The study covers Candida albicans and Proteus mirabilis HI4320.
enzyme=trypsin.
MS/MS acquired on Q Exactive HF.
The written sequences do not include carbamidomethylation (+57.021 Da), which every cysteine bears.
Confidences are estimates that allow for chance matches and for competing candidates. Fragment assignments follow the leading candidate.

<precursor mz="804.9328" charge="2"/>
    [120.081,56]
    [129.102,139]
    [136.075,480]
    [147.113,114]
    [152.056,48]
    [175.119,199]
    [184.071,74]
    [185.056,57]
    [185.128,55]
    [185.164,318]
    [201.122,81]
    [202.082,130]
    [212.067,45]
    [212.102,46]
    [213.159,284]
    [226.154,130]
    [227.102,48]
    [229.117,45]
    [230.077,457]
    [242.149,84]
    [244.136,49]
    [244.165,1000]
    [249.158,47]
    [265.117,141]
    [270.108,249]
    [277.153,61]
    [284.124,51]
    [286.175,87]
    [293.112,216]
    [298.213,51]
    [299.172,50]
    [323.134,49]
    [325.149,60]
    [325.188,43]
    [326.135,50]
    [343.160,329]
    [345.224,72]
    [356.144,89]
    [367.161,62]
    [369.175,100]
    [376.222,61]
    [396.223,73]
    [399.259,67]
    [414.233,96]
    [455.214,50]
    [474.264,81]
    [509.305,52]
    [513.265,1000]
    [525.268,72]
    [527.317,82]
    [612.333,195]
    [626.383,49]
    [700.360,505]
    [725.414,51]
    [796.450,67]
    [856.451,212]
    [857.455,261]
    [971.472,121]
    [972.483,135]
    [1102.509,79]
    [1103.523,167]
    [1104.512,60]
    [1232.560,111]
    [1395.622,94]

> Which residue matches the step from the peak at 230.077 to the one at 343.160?
Subtraction gives 113.083, which matches the residue mass of leucine or isoleucine (L/I) (113.084).

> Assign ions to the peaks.
147.113 → y1
244.165 → y2
513.265 → y5
612.333 → y6
725.414 → y7
796.450 → y8
230.077 → b2
343.160 → b3
129.102 → y1-H2O
226.154 → y2-H2O
212.067 → b2-H2O
325.149 → b3-H2O
326.135 → b3-NH3
202.082 → a2
270.108 → int(PGD)
286.175 → int(ATL)
298.213 → int(LAI)
299.172 → int(LQG)
367.161 → int(PGDP)
369.175 → int(VPGD)
399.259 → int(TLAI)

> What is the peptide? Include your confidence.
NDLQGATLAIVPGDPK, 0.99
Likely co-fragmented peptide: VLYEMDGVPEEVAR/2 at m/z 803.89, with y1 175.119, b2 213.159, y3 345.224, b3 376.222, y4 474.264, y6 700.360, y8 856.451, y9 971.472, y10 1102.509